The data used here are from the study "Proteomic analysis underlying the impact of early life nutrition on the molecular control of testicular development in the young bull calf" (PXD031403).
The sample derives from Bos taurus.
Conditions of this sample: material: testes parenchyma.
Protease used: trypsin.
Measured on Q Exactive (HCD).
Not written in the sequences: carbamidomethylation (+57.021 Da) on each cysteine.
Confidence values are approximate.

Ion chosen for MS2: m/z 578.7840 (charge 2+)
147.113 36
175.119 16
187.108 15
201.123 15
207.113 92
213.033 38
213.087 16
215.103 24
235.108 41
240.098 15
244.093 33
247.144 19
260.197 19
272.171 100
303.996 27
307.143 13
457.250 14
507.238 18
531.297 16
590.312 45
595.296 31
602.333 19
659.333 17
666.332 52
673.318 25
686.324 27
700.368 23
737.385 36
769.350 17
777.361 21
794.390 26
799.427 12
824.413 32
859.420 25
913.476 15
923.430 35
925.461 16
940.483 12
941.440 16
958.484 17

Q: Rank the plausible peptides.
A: DQNVEALDPR
Posterior probability: 0.99

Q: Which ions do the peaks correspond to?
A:
175.119  y1
272.171  y2
700.368  y6
799.427  y7
913.476  y8
244.093  b2

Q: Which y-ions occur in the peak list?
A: y1, y2, y6, y7 and y8.

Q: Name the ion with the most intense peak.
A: The signal at m/z 272.171 is annotated y2: the last 2 residues (PR), charge 1+.